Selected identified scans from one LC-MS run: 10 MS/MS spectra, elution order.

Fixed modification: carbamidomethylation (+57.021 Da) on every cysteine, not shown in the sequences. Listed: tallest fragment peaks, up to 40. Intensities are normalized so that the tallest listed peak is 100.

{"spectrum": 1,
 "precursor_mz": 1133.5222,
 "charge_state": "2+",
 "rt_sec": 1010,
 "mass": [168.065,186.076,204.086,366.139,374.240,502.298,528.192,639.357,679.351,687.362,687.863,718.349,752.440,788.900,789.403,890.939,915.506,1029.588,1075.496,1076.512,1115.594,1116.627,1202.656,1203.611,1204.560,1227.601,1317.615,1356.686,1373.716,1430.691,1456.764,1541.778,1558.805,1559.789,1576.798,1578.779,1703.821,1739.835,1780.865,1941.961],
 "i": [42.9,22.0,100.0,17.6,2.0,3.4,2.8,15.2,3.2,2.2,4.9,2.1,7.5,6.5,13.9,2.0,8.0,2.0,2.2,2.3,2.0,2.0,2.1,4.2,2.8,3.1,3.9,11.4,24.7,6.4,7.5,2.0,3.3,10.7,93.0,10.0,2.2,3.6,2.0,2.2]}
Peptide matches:
1. GN[+892.3172]SSLYLHQNIK (0.90)
Chemical formula: C94H152N20O44 | Precursor mass error: +1.2 ppm | Protein's organism: Sordaria macrospora
Peak assignments: oxonium HexNAc (204.086) | Y1 (1576.798) | oxonium HexNAc-2H2O (168.065) | Y0 (1373.716) | oxonium HexNAc-H2O (186.076) | oxonium HexHexNAc (366.139) | y_5 (639.357) | y_7 (915.506) | y_6 (752.440) | Y1^2 (788.900) | y_4 (502.298) | b_11 (1227.601) | oxonium Hex2HexNAc (528.192) | Y0^2 (687.362) | y_10 (1202.656) | y_3 (374.240)

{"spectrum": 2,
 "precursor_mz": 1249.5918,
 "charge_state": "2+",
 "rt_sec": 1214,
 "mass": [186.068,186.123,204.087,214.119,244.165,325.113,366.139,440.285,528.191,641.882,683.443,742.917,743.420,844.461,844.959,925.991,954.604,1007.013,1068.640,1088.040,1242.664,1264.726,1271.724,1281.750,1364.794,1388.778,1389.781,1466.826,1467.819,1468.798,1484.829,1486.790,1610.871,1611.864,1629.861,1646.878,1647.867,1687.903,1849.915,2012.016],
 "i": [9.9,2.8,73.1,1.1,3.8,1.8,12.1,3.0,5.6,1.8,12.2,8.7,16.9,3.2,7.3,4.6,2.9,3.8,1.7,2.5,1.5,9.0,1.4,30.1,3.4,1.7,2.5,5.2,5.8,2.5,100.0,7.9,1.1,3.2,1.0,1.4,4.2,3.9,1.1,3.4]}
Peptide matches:
1. NVN[+1216.4229]GTLPLTKPK (0.90)
Chemical formula: C103H176N18O52 | Precursor mass error: +0.4 ppm | Protein's organism: Sordaria macrospora
Peak assignments: Y1 (1484.829) | oxonium HexNAc (204.087) | Y0 (1281.750) | y_6 (683.443) | oxonium HexHexNAc (366.139) | Y1^2 (742.917) | oxonium Hex2HexNAc (528.191) | Y2 (1687.903) | y_2 (244.165) | Y4 (2012.016) | Y2^2 (844.461) | y_8-18^2 (440.285) | y_9 (954.604) | a_2 (186.123) | y_10 (1068.640) | b_2 (214.119)

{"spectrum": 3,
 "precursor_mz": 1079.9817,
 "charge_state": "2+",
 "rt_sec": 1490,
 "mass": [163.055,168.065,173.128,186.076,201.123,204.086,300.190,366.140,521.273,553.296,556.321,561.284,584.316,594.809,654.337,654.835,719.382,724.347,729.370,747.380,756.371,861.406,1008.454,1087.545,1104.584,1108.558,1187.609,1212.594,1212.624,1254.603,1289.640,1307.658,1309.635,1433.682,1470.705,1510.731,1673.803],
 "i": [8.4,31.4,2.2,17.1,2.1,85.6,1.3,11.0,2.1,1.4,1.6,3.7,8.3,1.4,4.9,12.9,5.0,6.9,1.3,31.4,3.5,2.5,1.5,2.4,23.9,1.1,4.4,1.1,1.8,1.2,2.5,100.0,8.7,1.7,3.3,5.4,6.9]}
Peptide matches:
1. SIVFHYPN[+1054.3700]K (0.90)
Chemical formula: C93H143N15O43 | Precursor mass error: +1.1 ppm | Protein's organism: Sordaria macrospora
Peak assignments: Y1 (1307.658) | oxonium HexNAc (204.086) | oxonium HexNAc-2H2O (168.065) | b_6 (747.380) | Y0 (1104.584) | oxonium HexNAc-H2O (186.076) | oxonium HexHexNAc (366.140) | b_5 (584.316) | Y2 (1510.731) | a_6 (719.382) | Y1^2 (654.337) | a_2 (173.128) | b_2 (201.123) | y_4 (521.273) | a_5 (556.321) | b_3 (300.190) | b_6-18 (729.370)

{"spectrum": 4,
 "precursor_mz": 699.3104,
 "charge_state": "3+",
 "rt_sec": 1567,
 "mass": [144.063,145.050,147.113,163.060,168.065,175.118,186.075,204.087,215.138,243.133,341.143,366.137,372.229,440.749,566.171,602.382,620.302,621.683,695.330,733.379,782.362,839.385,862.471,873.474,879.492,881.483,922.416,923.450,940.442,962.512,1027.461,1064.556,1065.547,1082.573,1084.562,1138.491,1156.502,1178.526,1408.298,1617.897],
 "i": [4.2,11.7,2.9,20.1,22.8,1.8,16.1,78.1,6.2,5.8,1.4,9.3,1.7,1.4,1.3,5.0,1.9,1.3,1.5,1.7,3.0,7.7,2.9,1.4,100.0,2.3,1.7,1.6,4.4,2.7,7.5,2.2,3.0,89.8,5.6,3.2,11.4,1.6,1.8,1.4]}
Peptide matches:
1. N[+1216.4229]YTQLLK (0.90)
Chemical formula: C86H142N12O47 | Precursor mass error: +0.2 ppm | Protein's organism: Sordaria macrospora
Peak assignments: Y0 (879.492) | Y1 (1082.573) | oxonium HexNAc (204.087) | oxonium HexNAc-2H2O (168.065) | oxonium HexNAc-H2O (186.075) | oxonium HexHexNAc (366.137) | y_5 (602.382) | y_1 (147.113) | b_5 (620.302) | b_6 (733.379)

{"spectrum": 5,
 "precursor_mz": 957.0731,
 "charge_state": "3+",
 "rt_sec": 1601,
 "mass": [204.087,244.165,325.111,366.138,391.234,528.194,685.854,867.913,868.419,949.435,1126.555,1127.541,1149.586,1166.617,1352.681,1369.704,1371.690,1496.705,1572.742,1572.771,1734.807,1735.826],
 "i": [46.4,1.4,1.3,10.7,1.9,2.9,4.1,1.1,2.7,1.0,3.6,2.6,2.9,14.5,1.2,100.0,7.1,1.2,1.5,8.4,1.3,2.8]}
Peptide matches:
1. GN[+1702.5813]FTEVKFPK (0.90)
Chemical formula: C119H189N15O65 | Precursor mass error: +1.0 ppm | Protein's organism: Sordaria macrospora
Peak assignments: Y1 (1369.704) | oxonium HexNAc (204.087) | Y0 (1166.617) | oxonium HexHexNAc (366.138) | Y2 (1572.771) | oxonium Hex2HexNAc (528.194) | y_3 (391.234) | y_2 (244.165) | Y3 (1734.807) | Y3^2 (867.913)

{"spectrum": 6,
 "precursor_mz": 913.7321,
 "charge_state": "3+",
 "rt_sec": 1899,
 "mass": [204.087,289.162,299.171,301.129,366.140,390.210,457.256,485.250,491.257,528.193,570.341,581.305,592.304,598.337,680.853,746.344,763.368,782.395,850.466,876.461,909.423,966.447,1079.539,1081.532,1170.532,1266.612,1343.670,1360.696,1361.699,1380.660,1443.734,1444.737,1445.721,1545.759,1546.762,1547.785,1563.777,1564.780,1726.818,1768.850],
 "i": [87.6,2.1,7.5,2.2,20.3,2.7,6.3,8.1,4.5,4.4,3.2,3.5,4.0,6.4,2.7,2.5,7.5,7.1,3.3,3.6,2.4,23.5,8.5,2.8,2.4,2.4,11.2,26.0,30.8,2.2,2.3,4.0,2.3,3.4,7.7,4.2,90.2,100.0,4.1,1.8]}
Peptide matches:
1. LANWIGN[+1378.4757]TTTNR (0.90)
Chemical formula: C110H179N21O59 | Precursor mass error: +3.4 ppm | Protein's organism: Sordaria macrospora
Peak assignments: Y1 M+1 (1564.780) | Y1 (1563.777) | oxonium HexNAc (204.087) | Y0 M+1 (1361.699) | Y0 (1360.696) | oxonium HexHexNAc (366.140) | b_4 (485.250) | b_3 (299.171) | y_7 (763.368) | Y1^2 (782.395) | b_5 (598.337) | a_4 (457.256) | y_4 (491.257) | oxonium Hex2HexNAc (528.193) | y_5 (592.304) | b_5-17 (581.305) | a_5 (570.341) | y_3 (390.210) | Y0^2 (680.853) | y_7-17 (746.344) | internal NW (301.129) | y_2 (289.162)

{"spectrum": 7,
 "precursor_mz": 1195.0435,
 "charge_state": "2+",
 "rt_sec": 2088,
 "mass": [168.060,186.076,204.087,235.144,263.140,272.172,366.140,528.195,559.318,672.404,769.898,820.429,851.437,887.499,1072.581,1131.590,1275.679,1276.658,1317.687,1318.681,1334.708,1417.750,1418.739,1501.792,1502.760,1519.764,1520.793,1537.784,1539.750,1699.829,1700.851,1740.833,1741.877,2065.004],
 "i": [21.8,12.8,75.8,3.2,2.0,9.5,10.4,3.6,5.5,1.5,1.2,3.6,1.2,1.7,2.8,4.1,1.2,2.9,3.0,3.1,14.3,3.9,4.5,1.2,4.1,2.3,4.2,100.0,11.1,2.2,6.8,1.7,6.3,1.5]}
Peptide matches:
1. YVAN[+1054.3700]NTLSSIPR (0.90)
Chemical formula: C98H161N19O49 | Precursor mass error: +1.4 ppm | Protein's organism: Sordaria macrospora
Peak assignments: Y1 (1537.784) | oxonium HexNAc (204.087) | Y0 (1334.708) | oxonium HexNAc-H2O (186.076) | oxonium HexHexNAc (366.140) | y_2 (272.172) | y_5 (559.318) | oxonium Hex2HexNAc (528.195) | a_2 (235.144) | y_10 (1072.581) | b_2 (263.140) | y_8 (887.499) | Y4 (2065.004) | y_6 (672.404)

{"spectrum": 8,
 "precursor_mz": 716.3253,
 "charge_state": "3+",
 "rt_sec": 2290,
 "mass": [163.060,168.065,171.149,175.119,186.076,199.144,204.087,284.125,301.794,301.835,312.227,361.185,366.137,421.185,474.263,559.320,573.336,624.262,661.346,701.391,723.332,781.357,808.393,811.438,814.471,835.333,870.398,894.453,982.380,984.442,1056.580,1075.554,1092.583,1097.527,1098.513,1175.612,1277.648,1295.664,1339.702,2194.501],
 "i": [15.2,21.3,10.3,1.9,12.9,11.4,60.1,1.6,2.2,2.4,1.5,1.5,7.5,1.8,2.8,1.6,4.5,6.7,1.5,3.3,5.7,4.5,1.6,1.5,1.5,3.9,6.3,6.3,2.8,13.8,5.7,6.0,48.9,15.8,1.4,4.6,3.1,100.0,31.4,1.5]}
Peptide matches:
1. VVINFVCN[+1054.3700]K (0.90)
Chemical formula: C89H147N15O43S | Precursor mass error: +2.0 ppm | Protein's organism: Sordaria macrospora
Peak assignments: Y1 (1295.664) | oxonium HexNAc (204.087) | Y0 (1092.583) | oxonium HexNAc-2H2O (168.065) | oxonium HexNAc-H2O (186.076) | b_2 (199.144) | a_2 (171.149) | oxonium HexHexNAc (366.137) | y_7 (894.453) | y_6 (781.357) | b_5 (573.336) | y_3 (421.185) | b_3 (312.227) | internal NFV (361.185)

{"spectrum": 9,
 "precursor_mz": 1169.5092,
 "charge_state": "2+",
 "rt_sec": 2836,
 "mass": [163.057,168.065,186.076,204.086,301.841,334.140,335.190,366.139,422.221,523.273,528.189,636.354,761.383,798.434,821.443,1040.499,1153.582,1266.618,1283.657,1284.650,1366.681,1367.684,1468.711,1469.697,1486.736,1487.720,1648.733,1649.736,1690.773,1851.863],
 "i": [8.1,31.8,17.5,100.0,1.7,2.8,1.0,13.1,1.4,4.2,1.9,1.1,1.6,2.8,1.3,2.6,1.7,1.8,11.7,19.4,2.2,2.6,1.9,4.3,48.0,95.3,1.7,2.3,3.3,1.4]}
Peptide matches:
1. AFDISN[+1054.3700]LTSSTK (0.90)
Chemical formula: C95H156N16O51 | Precursor mass error: -2.9 ppm | Protein's organism: Sordaria macrospora
Peak assignments: oxonium HexNAc (204.086) | Y1 (1486.736) | oxonium HexNAc-2H2O (168.065) | oxonium HexNAc-H2O (186.076) | oxonium HexHexNAc (366.139) | Y0 (1283.657) | y_5 (523.273) | b_3 (334.140) | oxonium Hex2HexNAc (528.189) | b_7 (761.383) | Y3 (1851.863) | y_4 (422.221) | y_6 (636.354) | y_3 (335.190)

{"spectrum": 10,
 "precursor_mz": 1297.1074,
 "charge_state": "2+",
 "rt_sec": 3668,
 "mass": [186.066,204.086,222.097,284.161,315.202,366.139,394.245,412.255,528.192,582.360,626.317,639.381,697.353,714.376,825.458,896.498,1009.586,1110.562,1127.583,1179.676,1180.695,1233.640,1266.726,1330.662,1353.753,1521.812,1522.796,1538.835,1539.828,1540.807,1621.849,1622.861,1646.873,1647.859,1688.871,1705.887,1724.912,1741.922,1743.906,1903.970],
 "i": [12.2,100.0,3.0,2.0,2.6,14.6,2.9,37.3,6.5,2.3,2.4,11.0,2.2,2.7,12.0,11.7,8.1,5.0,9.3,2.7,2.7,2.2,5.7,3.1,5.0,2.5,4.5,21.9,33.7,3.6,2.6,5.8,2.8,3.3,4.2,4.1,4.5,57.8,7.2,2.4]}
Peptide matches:
1. N[+1054.3700]ASSGLLAWGGLPPAK (0.90)
Chemical formula: C110H177N21O50 | Precursor mass error: +1.9 ppm | Protein's organism: Sordaria macrospora
Peak assignments: oxonium HexNAc (204.086) | Y1 (1741.922) | y_4 (412.255) | Y0 M+1 (1539.828) | Y0 (1538.835) | oxonium HexHexNAc (366.139) | y_8 (825.458) | y_9 (896.498) | y_7 (639.381) | b_12 (1127.583) | y_10 (1009.586) | oxonium Hex2HexNAc (528.192) | y_13 (1266.726) | y_14 (1353.753) | b_12-17 (1110.562) | y_4-18 (394.245) | b_8 (714.376) | y_3 (315.202) | b_7-17 (626.317) | y_6 (582.360) | b_8-17 (697.353)

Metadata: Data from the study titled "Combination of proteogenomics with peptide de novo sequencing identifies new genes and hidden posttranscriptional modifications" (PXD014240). The analysed material came from Sordaria macrospora. The sample: strain: R19027 (wild type); genotype: wild type; genome: PRJNA391581; material: mycelium; time: 7 days; medium: BMM liquid medium; method: trypsin digestion, pH 8. Protein cleavage by trypsin.